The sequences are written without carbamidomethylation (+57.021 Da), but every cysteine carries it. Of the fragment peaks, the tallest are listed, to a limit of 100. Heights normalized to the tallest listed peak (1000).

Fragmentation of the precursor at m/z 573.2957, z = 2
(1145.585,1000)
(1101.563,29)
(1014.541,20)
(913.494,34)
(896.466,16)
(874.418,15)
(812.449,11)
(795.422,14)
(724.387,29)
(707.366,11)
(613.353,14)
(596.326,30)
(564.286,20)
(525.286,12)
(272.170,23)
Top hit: MTTAQANRPR
ID confidence: 0.99
Molecular formula: C45H80N18O15S | Calculated mass: 1144.5771 Da | Intensity explained: 97% | Bonds covered: 5 of 9 | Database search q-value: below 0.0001 | Species: Caulobacter vibrioides | Measured neutral mass: 1144.577 Da
Peak labels: 272.170: y2 | 525.286: y4-NH3 | 564.286: parent-H2O++ | 596.326: y5-NH3 | 613.353: y5 | 724.387: y6-NH3 | 795.422: y7-NH3 | 812.449: y7 | 874.418: b8 | 896.466: y8-NH3 | 913.494: y8 | 1014.541: y9 | 1145.585: parent

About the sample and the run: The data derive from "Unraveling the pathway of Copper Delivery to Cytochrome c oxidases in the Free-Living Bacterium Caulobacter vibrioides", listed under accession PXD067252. The analysed material came from Caulobacter vibrioides NA1000. Sample conditions: strain: NA1000; material: whole cells. Protease for the digest: trypsin. The spectra were recorded on timsTOF Pro.